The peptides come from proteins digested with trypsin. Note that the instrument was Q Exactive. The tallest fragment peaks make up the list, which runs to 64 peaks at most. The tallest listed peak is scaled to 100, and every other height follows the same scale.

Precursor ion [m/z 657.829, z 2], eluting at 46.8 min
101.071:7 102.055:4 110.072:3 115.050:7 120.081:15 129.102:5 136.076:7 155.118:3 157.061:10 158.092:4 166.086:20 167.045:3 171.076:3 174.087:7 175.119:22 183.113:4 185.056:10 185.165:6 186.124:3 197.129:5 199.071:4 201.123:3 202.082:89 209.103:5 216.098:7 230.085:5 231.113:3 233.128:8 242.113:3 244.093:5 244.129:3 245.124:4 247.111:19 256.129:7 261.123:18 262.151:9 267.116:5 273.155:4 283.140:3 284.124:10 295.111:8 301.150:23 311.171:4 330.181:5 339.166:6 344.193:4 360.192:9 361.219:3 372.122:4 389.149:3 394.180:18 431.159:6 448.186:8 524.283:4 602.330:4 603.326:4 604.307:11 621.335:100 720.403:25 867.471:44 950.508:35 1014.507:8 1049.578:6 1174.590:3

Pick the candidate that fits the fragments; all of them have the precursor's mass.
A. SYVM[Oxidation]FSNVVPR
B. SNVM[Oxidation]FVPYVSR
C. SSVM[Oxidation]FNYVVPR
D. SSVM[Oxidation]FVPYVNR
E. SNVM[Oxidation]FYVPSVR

Answer: B (SNVM[Oxidation]FVPYVSR). How many b and y ions does each candidate match? 1 for A, 12 for B, 1 for C, 1 for D and 8 for E.

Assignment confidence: 0.99
Peak assignments: 120.081 -> imm. F; 136.076 -> imm. Y; 158.092 -> y(1)-NH3; 174.087 -> a(2); 175.119 -> y(1); 185.056 -> b(2)-NH3; 197.129 -> int VP; 202.082 -> b(2); 233.128 -> int PY-CO; 245.124 -> y(2)-NH3; 247.111 -> int VM[Oxidation]; 261.123 -> int PY; 262.151 -> y(2); 267.116 -> int M[Oxidation]F-CO; 273.155 -> a(3); 283.140 -> b(3)-H2O; 284.124 -> b(3)-NH3; 295.111 -> int M[Oxidation]F; 301.150 -> b(3); 311.171 -> y(5)²⁺; 344.193 -> y(3)-NH3; 360.192 -> int VPY; 361.219 -> y(3); 394.180 -> int VM[Oxidation]F; 431.159 -> b(4)-NH3; 448.186 -> b(4); 524.283 -> y(4); 603.326 -> y(5)-H2O; 604.307 -> y(5)-NH3; 621.335 -> y(5); 720.403 -> y(6); 867.471 -> y(7); 950.508 -> y(8)-CH4SO; 1014.507 -> y(8); 1049.578 -> y(9)-CH4SO